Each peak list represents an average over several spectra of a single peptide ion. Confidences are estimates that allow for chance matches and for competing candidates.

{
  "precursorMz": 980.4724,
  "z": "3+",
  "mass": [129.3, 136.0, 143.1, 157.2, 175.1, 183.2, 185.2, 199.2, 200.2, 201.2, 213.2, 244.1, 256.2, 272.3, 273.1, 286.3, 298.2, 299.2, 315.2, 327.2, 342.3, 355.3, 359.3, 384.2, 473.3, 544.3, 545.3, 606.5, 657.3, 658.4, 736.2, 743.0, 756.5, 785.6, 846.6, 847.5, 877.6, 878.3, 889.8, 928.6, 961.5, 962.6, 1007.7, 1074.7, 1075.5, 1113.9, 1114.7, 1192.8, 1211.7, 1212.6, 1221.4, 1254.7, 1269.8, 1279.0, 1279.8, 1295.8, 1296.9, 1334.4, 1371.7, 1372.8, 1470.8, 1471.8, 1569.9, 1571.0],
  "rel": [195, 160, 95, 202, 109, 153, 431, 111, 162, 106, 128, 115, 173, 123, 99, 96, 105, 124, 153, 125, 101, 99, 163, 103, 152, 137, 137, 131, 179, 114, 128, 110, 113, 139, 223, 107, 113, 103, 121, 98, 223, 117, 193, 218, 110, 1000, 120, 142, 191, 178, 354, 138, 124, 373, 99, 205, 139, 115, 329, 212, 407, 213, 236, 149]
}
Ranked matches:
* LAAQDGGTPDMEALVVC(cam)HLDTSLWSPR (prob. 99%)
Modified residues: carbamidomethylation on C17
Theoretical neutral mass: 2938.3953 Da
Explained intensity: 65%
Residues the ladder does not order: L1-A2, G7-T8, P9-D10, M11-E12, A13-L14, T21-S22
Peaks accounted for: {"y1": 175.1, "y2": 272.3, "y3": 359.3, "y4": 545.3, "y5": 658.4, "y7": 846.6, "y8": 961.5, "y9": 1074.7, "y10": 1211.7, "y10^2": 606.5, "y11": 1371.7, "y12": 1470.8, "y13": 1569.9, "y13^2": 785.6, "y15^2": 877.6, "y17^2": 1007.7, "y19^2": 1113.9, "y19^3": 743.0, "y21^2": 1192.8, "y22^2": 1221.4, "y23^2": 1279.0, "b2": 185.2, "b3": 256.2, "b4": 384.2, "y3-NH3": 342.3, "y23-H2O^2": 1269.8, "a2 or y1-H2O": 157.2, "y7 M+1": 847.5, "y8 M+1": 962.6, "y9 M+1": 1075.5, "y10 M+1": 1212.6, "y11 M+1": 1372.8, "y12 M+1": 1471.8, "y13 M+1": 1571.0}

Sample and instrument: Sample origin: Zea mays. Fragmented using HCD. MS2 resolution: low (0.5 m/z tolerance).